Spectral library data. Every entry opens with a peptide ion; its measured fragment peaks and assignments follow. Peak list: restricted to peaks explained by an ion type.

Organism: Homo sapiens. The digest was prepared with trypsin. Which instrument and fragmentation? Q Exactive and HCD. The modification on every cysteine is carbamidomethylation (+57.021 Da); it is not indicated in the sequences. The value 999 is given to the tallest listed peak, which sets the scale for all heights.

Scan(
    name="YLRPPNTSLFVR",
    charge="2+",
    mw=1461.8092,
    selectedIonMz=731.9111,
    mz=np.array([112.087,120.081,136.076,157.109,158.093,175.119,249.160,257.161,274.188,277.156,404.233,405.262,416.229,433.256,456.241,465.246,467.260,512.782,515.787,521.790,585.326,593.837,595.323,621.374,722.418,722.901,723.405,819.434,836.463,911.473,929.482,933.522,1012.562,1013.539,1030.568,1042.564,1161.639,1169.648,1189.639,1260.706,1288.710]),
    intensity=np.array([176,226,287,84,56,496,271,103,21,109,72,102,70,636,59,37,49,23,463,46,162,86,40,40,35,130,175,22,39,39,82,104,37,53,999,144,54,70,100,117,104]),
    ion=["imm R-NH3","imm F","imm Y","y1-H2O+","y1-NH3+","y1+","a2+","y2-NH3+","y2+","b2+","y3-NH3+","a3+","b3-NH3+","b3+","b8-H2O++","b8++","y8++","b9-H2O++","y9++","b9++","y10-NH3++","y10++","b10++","y5+","y6+","precursor-H2O++","precursor-NH3++","y7-NH3+","y7+","b8-H2O+","b8+","y8+","y9-H2O+","y9-NH3+","y9+","b9+","a10+","y10-NH3+","b10+","a11+","b11+"]
)
Estimated probability: 99%

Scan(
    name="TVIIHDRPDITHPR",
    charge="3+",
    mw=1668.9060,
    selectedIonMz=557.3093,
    mz=np.array([173.129,175.119,183.112,201.124,255.146,272.168,314.208,340.186,452.910,453.247,496.280,522.278,553.790,613.307,613.814,622.322,678.863,726.897,735.403,784.935,835.437]),
    intensity=np.array([977,189,38,543,40,42,38,37,53,68,76,44,195,47,118,643,629,68,999,53,149]),
    ion=["a2+","y1+","b2-H2O+","b2+","y2-NH3+","y2+","b3+","b6++","y11+++","y11+++ isotope","y8++","internal IHDR","y9++","y10-H2O++","y10-NH3++","y10++","y11++","y12-NH3++","y12++","y13++","y7+"]
)
Estimated probability: 99%

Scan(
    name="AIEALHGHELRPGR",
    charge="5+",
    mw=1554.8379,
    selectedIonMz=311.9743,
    mz=np.array([110.072,155.081,157.134,165.100,167.093,173.093,175.119,183.077,185.129,195.088,201.087,251.150,288.831,299.693,307.839,324.130,329.194,353.525,355.210,364.214,391.219,414.899,424.230,432.746,457.914,461.192,461.254,521.272,529.785,586.325,710.398]),
    intensity=np.array([449,100,400,20,93,82,156,60,53,161,58,69,64,467,146,62,214,943,40,197,162,94,19,154,103,52,999,48,392,105,41]),
    ion=["imm H","internal PG","a2+","y3++","internal HG-CO","internal EA-CO","y1+","internal EA-H2O","b2+","internal HG","internal EA","internal LH","y7+++","y5++","y8+++","internal GHE","y3+","y9+++","y6-H2O++","y6++","y10+++","y11+++","y7-NH3++","y7++","y12+++","internal HGHE","y8++","y9-NH3++","y9++","y10++","y6-NH3+"]
)
Estimated probability: 99%

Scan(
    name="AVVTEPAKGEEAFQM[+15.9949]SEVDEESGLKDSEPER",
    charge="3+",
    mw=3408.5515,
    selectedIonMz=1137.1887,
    mz=np.array([270.182,297.192,353.218,401.213,482.265,500.271,559.278,617.290,623.799,688.320,732.319,745.837,795.374,860.410,903.401,976.935,1030.512,1111.558,1115.854,1117.552,1131.194,1182.579,1246.593,1307.564,1329.655,1371.618,1375.628,1397.134,1423.656,1447.146,1455.643,1457.700,1490.673,1511.663,1589.726,1805.802]),
    intensity=np.array([346,385,325,834,402,319,265,810,111,241,500,106,289,402,225,118,439,114,999,759,131,254,375,288,130,104,316,218,688,120,887,298,627,119,549,338]),
    ion=["b3+","internal PAK","b4-H2O+","y3+","b5-H2O+","b5+","y10++","y5+","y11++","y12++","y6+","y13++","y14++","y7+","y16++","y17++","y9+","b11+","precursor-CH4SO+++","y10+","precursor-H2O+++","b12+","y11+","y23++","b13+","y24++","y12+","b26++","y26-CH4SO++","y26-NH3++","y26++","b14+","y13+","y27-NH3++","y14+","y16+"]
)
Estimated probability: 99%

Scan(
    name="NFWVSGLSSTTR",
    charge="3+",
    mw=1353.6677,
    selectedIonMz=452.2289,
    mz=np.array([120.081,158.092,159.092,175.120,234.124,262.118,377.213,448.196,464.248,551.280,808.414,907.480]),
    intensity=np.array([999,63,158,263,443,223,108,50,232,484,328,55]),
    ion=["imm F","y1-NH3+","imm W","y1+","a2+","b2+","y3+","b3+","y4+","y5+","y8+","y9+"]
)
Estimated probability: 99%

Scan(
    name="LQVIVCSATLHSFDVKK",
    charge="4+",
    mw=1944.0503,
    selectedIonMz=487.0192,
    mz=np.array([147.113,225.123,242.150,275.209,341.218,374.276,430.738,440.289,454.303,537.804,553.372,607.827,616.839,696.855,723.403,860.462,973.548,1074.600]),
    intensity=np.array([324,96,926,176,999,167,128,119,381,170,91,100,388,205,278,334,55,109]),
    ion=["y1+","b2-NH3+","b2+","y2+","b3+","y3+","y7++","internal QVIV","b4+","y9++","b5+","y11-H2O++","y11++","y12++","y6+","y7+","y8+","y9+"]
)
Estimated probability: 99%